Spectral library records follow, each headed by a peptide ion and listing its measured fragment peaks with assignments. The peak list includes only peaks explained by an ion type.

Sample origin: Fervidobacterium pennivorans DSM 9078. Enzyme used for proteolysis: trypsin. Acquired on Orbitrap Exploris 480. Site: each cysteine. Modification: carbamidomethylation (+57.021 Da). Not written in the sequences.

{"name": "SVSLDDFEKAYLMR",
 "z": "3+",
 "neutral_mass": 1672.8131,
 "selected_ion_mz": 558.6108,
 "mz": [120.081, 136.076, 159.113, 173.128, 175.119, 187.107, 201.123, 229.118, 277.119, 419.246, 431.175, 529.278, 582.306, 586.791, 644.303, 653.343, 700.846, 744.362, 781.437, 910.481, 1057.545, 1172.578, 1287.603],
 "relInt": [24, 10, 100, 31, 10, 19, 14, 5, 3, 3, 4, 4, 8, 4, 10, 16, 4, 20, 14, 12, 6, 6, 12],
 "ann": ["Imm-F", "Imm-Y", "a2", "int SL-CO", "y1", "b2", "int SL", "int LD", "int FE", "y3", "int SLDD", "y8 2+", "y4", "y9 2+", "y10 2+", "y5", "y11 2+", "y12 2+", "y6", "y7", "y8", "y9", "y10"]}
Probability correct: 0.99

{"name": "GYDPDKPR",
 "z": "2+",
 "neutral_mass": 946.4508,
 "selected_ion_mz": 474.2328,
 "mz": [136.076, 157.108, 158.092, 175.119, 185.091, 193.097, 213.086, 221.092, 258.151, 272.172, 279.097, 306.677, 328.113, 336.118, 341.182, 364.189, 400.267, 498.271, 515.295, 595.318, 612.346, 727.376],
 "relInt": [31, 4, 24, 65, 2, 100, 8, 30, 3, 14, 7, 64, 3, 7, 3, 15, 32, 2, 14, 3, 85, 20],
 "ann": ["Imm-Y", "y1-H2O", "y1-NH3", "y1", "int DP-CO", "a2", "int DP", "b2", "y4 2+", "y2", "int YD", "y5 2+", "int DPD", "b3", "int PDK", "y6 2+", "y3", "y4-NH3", "y4", "y5-NH3", "y5", "y6"]}
Probability correct: 0.99

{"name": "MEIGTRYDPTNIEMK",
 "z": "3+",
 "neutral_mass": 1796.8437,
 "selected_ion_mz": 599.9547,
 "mz": [129.102, 130.086, 136.076, 147.113, 228.134, 233.094, 261.089, 261.125, 278.153, 389.185, 390.169, 407.194, 520.283, 634.322, 712.844, 769.386, 832.422, 833.907, 966.432, 1391.659],
 "relInt": [64, 28, 18, 56, 12, 100, 82, 32, 52, 18, 33, 15, 7, 7, 42, 67, 42, 37, 8, 9],
 "ann": ["y1-H2O", "y1-NH3", "Imm-Y", "y1", "int NI", "a2", "b2", "y2-NH3", "y2", "y3-H2O", "y3-NH3", "y3", "y4", "y5", "y12 2+", "y13 2+", "y7", "y14 2+", "b8", "b12"]}
Probability correct: 0.99